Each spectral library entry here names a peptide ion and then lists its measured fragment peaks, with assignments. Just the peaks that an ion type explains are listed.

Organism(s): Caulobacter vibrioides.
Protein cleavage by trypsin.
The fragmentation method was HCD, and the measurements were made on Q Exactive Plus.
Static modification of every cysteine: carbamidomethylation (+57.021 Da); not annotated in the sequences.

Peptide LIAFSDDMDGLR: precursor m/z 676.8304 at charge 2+
<120.081, 229> (immonium F);
<175.118, 66> (y1);
<191.118, 175> (internal-AF-CO);
<199.180, 999> (a2);
<219.114, 70> (internal-AF);
<227.176, 614> (b2);
<298.212, 231> (b3);
<345.225, 403> (y3);
<591.289, 177> (y5);
<706.316, 176> (y6);
<821.341, 76> (y7);
<908.378, 366> (y8);
<1055.451, 321> (y9);
<1126.487, 667> (y10)
ID confidence: 99%

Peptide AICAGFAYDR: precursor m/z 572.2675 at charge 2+
<86.097, 999> (immonium L/I);
<120.081, 136> (immonium F);
<133.043, 139> (immonium C(cam));
<136.076, 78> (immonium Y);
<157.134, 413> (a2);
<175.119, 320> (y1);
<185.128, 101> (b2);
<524.246, 85> (y4);
<728.337, 338> (y6);
<799.375, 102> (y7);
<959.395, 274> (y8)
ID confidence: 99%

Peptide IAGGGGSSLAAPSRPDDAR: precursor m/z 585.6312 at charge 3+
<157.134, 436> (a2);
<158.092, 60> (y1-NH3);
<175.119, 389> (y1);
<185.092, 70> (internal-PS);
<185.129, 230> (b2);
<246.156, 999> (y2);
<361.183, 180> (y3);
<492.746, 64> (y9²⁺);
<528.266, 84> (y10²⁺);
<728.852, 87> (y15²⁺);
<757.369, 84> (y16²⁺);
<785.880, 708> (y17²⁺);
<821.400, 557> (y18²⁺)
ID confidence: 99%